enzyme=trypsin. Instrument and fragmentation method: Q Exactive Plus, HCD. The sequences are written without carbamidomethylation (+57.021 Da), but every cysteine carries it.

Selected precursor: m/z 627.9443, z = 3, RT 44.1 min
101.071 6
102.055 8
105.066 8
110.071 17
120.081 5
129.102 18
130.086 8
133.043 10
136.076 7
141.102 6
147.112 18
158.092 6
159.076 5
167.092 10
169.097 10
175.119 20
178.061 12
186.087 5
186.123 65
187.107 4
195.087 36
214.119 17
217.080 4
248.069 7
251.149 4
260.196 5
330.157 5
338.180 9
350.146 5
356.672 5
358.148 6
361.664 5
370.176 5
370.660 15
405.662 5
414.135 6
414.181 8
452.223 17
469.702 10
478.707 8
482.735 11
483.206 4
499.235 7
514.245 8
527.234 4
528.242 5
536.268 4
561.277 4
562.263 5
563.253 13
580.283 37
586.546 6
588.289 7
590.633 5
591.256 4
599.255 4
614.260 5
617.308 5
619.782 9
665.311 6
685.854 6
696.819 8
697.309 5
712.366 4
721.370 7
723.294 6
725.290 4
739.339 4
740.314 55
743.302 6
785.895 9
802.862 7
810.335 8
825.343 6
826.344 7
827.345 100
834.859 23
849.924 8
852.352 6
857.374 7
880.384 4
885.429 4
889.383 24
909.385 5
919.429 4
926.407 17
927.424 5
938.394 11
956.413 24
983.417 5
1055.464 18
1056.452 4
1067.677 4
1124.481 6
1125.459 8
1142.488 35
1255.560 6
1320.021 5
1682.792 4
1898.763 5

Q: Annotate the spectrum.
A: 175.119 is y1+, 338.180 is y2+, 452.223 is y3+, 580.283 is y4+, 740.314 is y5+, 370.660 is y5++, 827.345 is y6+, 926.407 is y7+, 1142.488 is y9+, 1255.560 is y10+, 696.819 is y11++, 834.859 is y13++, 214.119 is b2+, 414.181 is b7++, 956.413 is b8+, 478.707 is b8++, 1055.464 is b9+, 528.242 is b9++, 158.092 is y1-NH3+, 563.253 is y4-NH3+, 723.294 is y5-NH3+, 405.662 is y6-NH3++, 909.385 is y7-NH3+, 1124.481 is y9-H2O+, 1125.459 is y9-NH3+, 619.782 is y10-NH3++, 802.862 is y13-CH4SO++, 826.344 is y13-NH3++, 361.664 is b6-H2O++, 810.335 is b7-NH3+, 938.394 is b8-H2O+, 469.702 is b8-H2O++, 186.123 is a2+, 169.097 is VS-H2O internal, 187.107 is VS internal, 217.080 is SE internal, 248.069 is SC internal, 251.149 is HI internal, 101.071 is Q immonium, 102.055 is E immonium, 110.071 is H immonium, 133.043 is C(cam) immonium, 136.076 is Y immonium

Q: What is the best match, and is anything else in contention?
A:
1) NVM(ox)EHISEVSCQNYR: confident

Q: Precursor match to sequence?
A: Using the theoretical m/z of 627.9455, one obtains an error of -1.8 ppm.